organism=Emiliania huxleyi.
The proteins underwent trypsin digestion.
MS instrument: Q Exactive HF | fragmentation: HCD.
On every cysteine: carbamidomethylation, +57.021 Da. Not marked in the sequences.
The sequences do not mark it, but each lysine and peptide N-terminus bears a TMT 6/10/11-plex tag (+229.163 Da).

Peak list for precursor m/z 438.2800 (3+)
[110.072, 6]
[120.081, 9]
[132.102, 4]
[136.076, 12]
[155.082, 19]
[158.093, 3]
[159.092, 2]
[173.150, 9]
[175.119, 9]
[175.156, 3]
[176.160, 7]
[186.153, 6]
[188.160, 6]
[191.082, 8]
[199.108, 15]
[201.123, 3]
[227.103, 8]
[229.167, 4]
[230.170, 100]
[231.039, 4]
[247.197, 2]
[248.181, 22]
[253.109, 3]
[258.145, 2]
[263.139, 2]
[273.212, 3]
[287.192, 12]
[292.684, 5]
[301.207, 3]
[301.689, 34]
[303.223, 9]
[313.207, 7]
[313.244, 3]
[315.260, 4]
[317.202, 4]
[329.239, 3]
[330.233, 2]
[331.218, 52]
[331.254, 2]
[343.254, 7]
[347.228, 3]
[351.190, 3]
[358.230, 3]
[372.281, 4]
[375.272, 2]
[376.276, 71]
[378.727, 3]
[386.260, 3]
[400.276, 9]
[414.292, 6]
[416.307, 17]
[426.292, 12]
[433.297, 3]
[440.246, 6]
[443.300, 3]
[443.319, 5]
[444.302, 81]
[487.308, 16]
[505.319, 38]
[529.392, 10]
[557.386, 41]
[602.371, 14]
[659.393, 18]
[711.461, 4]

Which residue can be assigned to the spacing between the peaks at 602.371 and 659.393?
The gap amounts to 57.022; the matching residue is glycine (G) at residue mass 57.021.

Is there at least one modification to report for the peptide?
No, there is none to report.

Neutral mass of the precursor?
First m/z − 1.00728, then × 3: 1311.818 Da.

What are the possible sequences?
TLLPGPEK
Match confidence: 99%

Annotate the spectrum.
376.276: y1+
505.319: y2+
602.371: y3+
301.689: y3++
659.393: y4+
378.727: y5++
331.218: b1+
444.302: b2+
557.386: b3+
711.461: b5+
487.308: y2-H2O+
292.684: y3-H2O++
426.292: b2-H2O+
303.223: a1+
416.307: a2+
529.392: a3+
155.082: internal PG
199.108: internal PE-CO
227.103: internal PE
230.170: cleaved tag

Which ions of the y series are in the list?
y1, y2, y3, y4 and y5.

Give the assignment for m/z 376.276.
It is y1+ at m/z 376.276: the last residue (K), charge 1+.

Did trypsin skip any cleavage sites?
It has none.

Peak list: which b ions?
b1, b2, b3 and b5.